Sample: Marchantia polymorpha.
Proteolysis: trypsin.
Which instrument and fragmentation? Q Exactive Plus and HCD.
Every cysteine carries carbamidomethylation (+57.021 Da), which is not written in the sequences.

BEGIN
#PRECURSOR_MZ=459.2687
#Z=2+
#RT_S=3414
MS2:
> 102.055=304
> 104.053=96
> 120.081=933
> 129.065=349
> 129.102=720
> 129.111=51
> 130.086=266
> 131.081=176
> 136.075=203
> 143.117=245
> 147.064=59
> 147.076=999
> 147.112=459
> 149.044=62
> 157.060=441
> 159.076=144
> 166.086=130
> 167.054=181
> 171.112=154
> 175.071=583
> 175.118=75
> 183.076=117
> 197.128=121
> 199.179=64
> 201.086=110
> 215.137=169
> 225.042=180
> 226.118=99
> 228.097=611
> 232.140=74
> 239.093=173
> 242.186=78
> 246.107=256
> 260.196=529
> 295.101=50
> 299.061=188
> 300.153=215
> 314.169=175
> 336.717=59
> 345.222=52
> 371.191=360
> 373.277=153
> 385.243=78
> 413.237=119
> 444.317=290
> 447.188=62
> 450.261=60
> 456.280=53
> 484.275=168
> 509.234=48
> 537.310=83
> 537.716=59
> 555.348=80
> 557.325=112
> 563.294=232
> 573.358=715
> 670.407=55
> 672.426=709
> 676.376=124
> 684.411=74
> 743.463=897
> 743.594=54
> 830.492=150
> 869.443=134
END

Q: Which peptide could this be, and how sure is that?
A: SSAVEAILK (confidence 0.99)

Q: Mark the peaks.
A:
102.055 imm(E)
129.102 y(1)-H2O
130.086 y(1)-NH3
131.081 internal SA-CO
143.117 internal AV-CO
147.076 a(2)
147.112 y(1)
157.060 b(2)-H2O
159.076 internal SA
171.112 internal AV
175.071 b(2)
183.076 internal EA-H2O
201.086 internal EA
228.097 b(3)-H2O
242.186 y(2)-H2O
246.107 b(3)
260.196 y(2)
300.153 internal AVE
314.169 internal EAI
336.717 y(6)^2+
371.191 internal AVEA
373.277 y(3)
413.237 internal VEAI
444.317 y(4)
450.261 prec-H2O^2+
555.348 y(5)-H2O
573.358 y(5)
672.426 y(6)
743.463 y(7)
830.492 y(8)

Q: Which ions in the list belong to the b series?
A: b2 and b3.

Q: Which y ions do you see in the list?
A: y1, y2, y3, y4, y5, y6, y7 and y8.

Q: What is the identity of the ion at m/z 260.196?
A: m/z 260.196 = y(2); the last 2 residues (LK), charge 1+.

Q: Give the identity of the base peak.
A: m/z 147.076 = a(2); the first 2 residues (SS), charge 1+, minus CO.